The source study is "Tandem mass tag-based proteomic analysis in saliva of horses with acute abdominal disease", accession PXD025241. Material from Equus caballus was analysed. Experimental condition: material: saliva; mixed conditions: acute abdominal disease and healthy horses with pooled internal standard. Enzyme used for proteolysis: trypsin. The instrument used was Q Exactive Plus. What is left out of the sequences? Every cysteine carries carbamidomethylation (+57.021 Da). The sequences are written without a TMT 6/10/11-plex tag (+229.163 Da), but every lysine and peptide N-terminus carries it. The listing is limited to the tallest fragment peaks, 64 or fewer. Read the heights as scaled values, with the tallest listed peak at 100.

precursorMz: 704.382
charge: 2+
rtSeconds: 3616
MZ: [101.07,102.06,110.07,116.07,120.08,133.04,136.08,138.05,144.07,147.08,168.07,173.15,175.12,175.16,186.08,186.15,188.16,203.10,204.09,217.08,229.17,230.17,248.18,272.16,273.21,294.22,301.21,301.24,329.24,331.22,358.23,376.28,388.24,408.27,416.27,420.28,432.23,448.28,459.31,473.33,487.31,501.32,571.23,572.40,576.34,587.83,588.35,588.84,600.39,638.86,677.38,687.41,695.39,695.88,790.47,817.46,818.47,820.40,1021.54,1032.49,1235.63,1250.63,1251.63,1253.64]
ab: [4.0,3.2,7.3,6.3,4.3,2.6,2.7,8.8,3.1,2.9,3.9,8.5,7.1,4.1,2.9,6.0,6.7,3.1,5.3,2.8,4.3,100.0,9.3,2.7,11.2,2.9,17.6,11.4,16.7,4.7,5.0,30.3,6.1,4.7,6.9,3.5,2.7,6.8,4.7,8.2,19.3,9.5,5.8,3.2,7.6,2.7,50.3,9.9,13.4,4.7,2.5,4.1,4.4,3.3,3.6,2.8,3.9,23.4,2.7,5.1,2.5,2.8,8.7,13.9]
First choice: AFQEDPDK - 95%
Mods: only the fixed ones
Intensity explained: 47%
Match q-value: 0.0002
Cleavage: one end was not made by the enzyme
Order taken from the database: E4-D5, P6-D7
Marked peaks:
376.28  y_1
588.35  y_3
301.21  b_1
448.28  b_2
576.34  b_3
820.40  b_5
1032.49  b_7
273.21  a_1
420.28  a_2
101.07  immonium Q
102.06  immonium E
120.08  immonium F
230.17  cleaved tag